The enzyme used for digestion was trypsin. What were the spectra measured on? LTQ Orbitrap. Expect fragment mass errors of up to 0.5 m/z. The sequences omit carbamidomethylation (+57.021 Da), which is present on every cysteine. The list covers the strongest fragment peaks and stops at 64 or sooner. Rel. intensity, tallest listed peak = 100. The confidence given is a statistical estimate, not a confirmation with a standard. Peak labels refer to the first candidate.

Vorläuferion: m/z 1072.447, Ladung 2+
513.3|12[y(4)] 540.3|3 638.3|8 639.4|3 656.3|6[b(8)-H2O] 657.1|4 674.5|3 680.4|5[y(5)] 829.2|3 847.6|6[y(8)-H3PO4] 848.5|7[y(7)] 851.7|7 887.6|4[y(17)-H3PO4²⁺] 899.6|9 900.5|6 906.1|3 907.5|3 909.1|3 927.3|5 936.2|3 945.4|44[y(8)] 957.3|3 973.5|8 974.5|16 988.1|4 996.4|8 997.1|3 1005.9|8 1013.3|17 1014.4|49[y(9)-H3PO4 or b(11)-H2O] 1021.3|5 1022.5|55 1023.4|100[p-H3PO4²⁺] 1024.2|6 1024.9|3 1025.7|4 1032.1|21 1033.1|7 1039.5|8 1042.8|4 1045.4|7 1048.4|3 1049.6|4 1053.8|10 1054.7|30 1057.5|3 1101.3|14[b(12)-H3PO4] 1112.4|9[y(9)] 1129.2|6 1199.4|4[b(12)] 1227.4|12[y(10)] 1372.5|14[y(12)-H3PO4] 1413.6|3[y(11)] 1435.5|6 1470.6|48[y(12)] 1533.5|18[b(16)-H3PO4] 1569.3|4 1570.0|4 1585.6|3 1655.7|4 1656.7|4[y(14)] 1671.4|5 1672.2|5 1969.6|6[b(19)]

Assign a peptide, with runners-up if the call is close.
NSAGGTSVGWDS(+79.97)PPAS(+79.97)PLQR, 0.99

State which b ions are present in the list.
b12 and b19.

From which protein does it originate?
Alpha-1-syntrophin (Snta1, Q61234), residues 172 to 191.

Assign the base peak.
m/z 1023.4 is due to p-H3PO4²⁺, that is, the whole peptide after loss of phosphoric acid.